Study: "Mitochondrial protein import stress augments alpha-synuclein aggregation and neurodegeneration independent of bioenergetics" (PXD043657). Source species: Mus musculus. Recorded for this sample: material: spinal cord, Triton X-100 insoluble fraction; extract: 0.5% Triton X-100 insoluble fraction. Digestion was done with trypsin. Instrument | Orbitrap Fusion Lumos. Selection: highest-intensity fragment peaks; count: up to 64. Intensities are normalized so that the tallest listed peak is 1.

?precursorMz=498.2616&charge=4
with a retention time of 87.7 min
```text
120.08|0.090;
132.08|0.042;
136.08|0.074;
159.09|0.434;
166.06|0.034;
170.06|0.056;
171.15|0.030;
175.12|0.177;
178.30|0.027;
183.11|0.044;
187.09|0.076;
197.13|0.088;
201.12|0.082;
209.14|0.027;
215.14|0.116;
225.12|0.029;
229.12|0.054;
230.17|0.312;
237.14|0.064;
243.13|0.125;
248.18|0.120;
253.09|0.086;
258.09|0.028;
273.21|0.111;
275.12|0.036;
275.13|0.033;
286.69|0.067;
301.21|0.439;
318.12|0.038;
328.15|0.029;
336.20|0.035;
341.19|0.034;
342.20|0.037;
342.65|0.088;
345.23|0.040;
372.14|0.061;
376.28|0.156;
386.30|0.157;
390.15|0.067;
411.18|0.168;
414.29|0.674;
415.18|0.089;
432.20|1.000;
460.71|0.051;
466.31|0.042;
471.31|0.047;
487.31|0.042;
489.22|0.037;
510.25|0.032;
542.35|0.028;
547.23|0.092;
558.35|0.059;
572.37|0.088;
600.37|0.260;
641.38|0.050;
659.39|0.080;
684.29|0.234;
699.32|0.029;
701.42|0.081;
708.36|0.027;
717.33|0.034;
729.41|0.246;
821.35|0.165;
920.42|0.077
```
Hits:
* (tmt)-ALWEIEVVHHDPC(cam)R | 99%
Modifications: a TMT 6/10/11-plex tag on the N-terminus and carbamidomethylation on C13
Formula: C86[13C]4H137N24[15N]O24S
Error: +4.0 ppm
Share of listed intensity explained: 79%
Backbone bonds with an ion: 11 of 13
Species: Mus musculus
Observed mass: 1989.017 Da
Order taken from the database: I5-E6, P12-C13
Fragment annotation:
```text
120.08|0.090 "?";
132.08|0.042 "?";
136.08|0.074 "?";
159.09|0.434 "immonium W";
166.06|0.034 "?";
170.06|0.056 "?";
171.15|0.030 "?";
175.12|0.177 "y1";
178.30|0.027 "?";
183.11|0.044 "?";
187.09|0.076 "?";
197.13|0.088 "?";
201.12|0.082 "int(EV-28)";
209.14|0.027 "int(VH-28)";
215.14|0.116 "int(EI-28)";
225.12|0.029 "int(EI-18)";
229.12|0.054 "int(EV)";
230.17|0.312 "cleaved tag";
237.14|0.064 "int(VH)";
243.13|0.125 "int(EI)";
248.18|0.120 "?";
253.09|0.086 "int(HD)";
258.09|0.028 "int(PC(cam))";
273.21|0.111 "a1";
275.12|0.036 "?";
275.13|0.033 "int(HH)";
286.69|0.067 "?";
301.21|0.439 "b1";
318.12|0.038 "y2-17";
328.15|0.029 "?";
336.20|0.035 "int(VVH)";
341.19|0.034 "?";
342.20|0.037 "int(IEV)";
342.65|0.088 "y5^2";
345.23|0.040 "?";
372.14|0.061 "?";
376.28|0.156 "?";
386.30|0.157 "a2";
390.15|0.067 "int(HHD)";
411.18|0.168 "y6^2";
414.29|0.674 "b2";
415.18|0.089 "y3-17";
432.20|1.000 "y3";
460.71|0.051 "y7^2";
466.31|0.042 "?";
471.31|0.047 "?";
487.31|0.042 "?";
489.22|0.037 "int(VHHD)";
510.25|0.032 "y8^2";
542.35|0.028 "?";
547.23|0.092 "y4";
558.35|0.059 "?";
572.37|0.088 "a3";
600.37|0.260 "b3";
641.38|0.050 "?";
659.39|0.080 "?";
684.29|0.234 "y5";
699.32|0.029 "?";
701.42|0.081 "a4";
708.36|0.027 "?";
717.33|0.034 "?";
729.41|0.246 "b4";
821.35|0.165 "y6";
920.42|0.077 "y7"
```